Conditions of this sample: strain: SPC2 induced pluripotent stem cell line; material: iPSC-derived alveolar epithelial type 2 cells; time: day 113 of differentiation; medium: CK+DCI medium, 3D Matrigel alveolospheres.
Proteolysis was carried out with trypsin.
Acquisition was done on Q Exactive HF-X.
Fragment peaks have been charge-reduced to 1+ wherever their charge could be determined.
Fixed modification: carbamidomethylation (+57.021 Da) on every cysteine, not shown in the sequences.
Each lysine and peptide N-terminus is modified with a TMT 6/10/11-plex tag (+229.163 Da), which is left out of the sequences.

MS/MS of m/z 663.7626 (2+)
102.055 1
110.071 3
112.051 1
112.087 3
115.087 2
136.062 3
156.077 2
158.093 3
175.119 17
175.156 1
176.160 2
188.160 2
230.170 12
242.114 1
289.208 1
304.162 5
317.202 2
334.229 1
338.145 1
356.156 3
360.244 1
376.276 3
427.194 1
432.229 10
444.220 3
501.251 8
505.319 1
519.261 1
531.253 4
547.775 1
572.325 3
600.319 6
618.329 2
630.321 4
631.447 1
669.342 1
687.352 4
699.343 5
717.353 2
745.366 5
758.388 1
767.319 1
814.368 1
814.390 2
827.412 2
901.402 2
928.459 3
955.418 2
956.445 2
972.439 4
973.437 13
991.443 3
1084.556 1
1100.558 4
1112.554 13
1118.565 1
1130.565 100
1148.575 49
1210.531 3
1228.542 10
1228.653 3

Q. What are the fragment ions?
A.
102.06 → E immonium
112.09 → R-NH3 immonium
158.09 → y1-NH3
175.12 → y1
230.17 → tag ion
289.21 → a1
304.16 → y2
317.20 → b1
432.23 → b2
444.22 → y4-H3PO4
501.25 → b3-H3PO4
531.25 → y5-H3PO4
600.32 → b4-H3PO4
630.32 → y6-H3PO4
687.35 → b5-H3PO4
758.39 → b6-H3PO4
767.32 → b5-H2O

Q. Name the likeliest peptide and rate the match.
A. SDS[Phospho]VSAS[Phospho]ER
Probability: 95%